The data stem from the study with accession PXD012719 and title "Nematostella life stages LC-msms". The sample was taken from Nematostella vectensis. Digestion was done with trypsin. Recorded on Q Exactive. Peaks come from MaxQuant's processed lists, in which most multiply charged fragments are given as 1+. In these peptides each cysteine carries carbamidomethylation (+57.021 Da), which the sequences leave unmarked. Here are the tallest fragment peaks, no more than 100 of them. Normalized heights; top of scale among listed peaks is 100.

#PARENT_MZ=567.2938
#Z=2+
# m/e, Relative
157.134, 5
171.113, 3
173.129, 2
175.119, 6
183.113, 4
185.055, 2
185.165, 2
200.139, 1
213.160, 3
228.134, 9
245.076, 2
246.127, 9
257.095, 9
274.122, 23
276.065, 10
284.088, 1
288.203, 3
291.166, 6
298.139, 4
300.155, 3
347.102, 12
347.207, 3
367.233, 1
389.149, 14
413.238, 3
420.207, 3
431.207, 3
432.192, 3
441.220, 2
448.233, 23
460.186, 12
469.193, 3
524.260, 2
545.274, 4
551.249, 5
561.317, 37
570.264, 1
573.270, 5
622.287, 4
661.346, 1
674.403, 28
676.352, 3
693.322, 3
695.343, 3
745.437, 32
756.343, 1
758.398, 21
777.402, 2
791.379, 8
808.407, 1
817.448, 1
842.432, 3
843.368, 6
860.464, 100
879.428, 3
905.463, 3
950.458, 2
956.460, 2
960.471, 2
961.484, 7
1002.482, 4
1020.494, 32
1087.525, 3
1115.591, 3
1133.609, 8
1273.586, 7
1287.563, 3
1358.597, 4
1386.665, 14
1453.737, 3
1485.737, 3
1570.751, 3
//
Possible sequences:
1. LCDALICIR [99%]
Monoisotopic mass: 1132.5733 Da; Mass error: -0.2 ppm; Share of listed intensity explained: 65%; Bonds covered: 8 of 8; From protein: glycine dehydrogenase (aminomethyl-transferring) (NEMVEDRAFT_v1g173380, A7SR35); Species: Nematostella vectensis; Neutral mass: 1132.573 Da
Peak annotations: 175.12 y1 | 246.13 a2 | 274.12 b2 | 276.07 int. CD | 288.20 y2 | 300.16 int. DAL | 347.10 int. CDA | 389.15 b3 | 413.24 int. DALI | 431.21 y3-NH3 | 432.19 a4 | 448.23 y3 | 460.19 b4 | 545.27 a5 | 561.32 y4 | 573.27 b5 | 674.40 y5 | 745.44 y6 | 860.46 y7 | 1002.48 y8-H2O | 1020.49 y8